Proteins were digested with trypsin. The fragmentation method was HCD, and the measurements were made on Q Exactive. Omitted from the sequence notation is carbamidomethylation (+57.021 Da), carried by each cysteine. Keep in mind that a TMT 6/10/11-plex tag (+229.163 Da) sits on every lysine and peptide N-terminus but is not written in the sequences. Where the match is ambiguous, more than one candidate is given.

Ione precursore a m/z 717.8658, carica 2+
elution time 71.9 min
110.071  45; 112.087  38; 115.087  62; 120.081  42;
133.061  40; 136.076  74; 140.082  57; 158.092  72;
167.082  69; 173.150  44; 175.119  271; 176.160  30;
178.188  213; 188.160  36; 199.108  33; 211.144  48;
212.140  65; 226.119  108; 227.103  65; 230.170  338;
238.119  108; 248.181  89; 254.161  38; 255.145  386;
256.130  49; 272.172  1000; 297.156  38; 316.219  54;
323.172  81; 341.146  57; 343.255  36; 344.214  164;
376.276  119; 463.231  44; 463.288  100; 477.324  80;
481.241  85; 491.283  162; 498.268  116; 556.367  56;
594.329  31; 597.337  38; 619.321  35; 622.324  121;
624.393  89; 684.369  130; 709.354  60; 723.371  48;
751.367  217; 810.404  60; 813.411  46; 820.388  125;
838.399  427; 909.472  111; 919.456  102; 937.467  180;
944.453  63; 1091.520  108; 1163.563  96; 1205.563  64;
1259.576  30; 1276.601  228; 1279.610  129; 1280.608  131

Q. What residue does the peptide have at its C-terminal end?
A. R, arginine.

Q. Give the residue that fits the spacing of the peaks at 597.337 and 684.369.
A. Observed difference: 87.032. Matching residue: serine (S). Residue mass: 87.032.

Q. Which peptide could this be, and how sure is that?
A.
1) NFMESVPEPR, 99%

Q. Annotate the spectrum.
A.
  175.119 y1
  272.172 y2
  498.268 y4
  597.337 y5
  684.369 y6
  813.411 y7
  944.453 y8
  1091.520 y9
  344.214 b1
  491.283 b2
  622.324 b3
  751.367 b4
  838.399 b5
  937.467 b6
  1163.563 b8
  158.092 y1-NH3
  254.161 y2-H2O
  255.145 y2-NH3
  481.241 y4-NH3
  820.388 b5-H2O
  919.456 b6-H2O
  316.219 a1
  463.288 a2
  594.329 a3
  723.371 a4
  810.404 a5
  909.472 a6
  709.354 precursor-NH3++
  199.108 internal PE-CO
  227.103 internal PE
  112.087 imm. R-NH3
  120.081 imm. F
  230.170 whole tag

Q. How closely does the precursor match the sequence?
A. By calculation the m/z is 717.8661, which means an error of -0.4 ppm.

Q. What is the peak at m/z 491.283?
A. The m/z 491.283 peak is b2, meaning the first 2 residues (NF), charge 1+.

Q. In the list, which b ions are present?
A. b1, b2, b3, b4, b5, b6 and b8.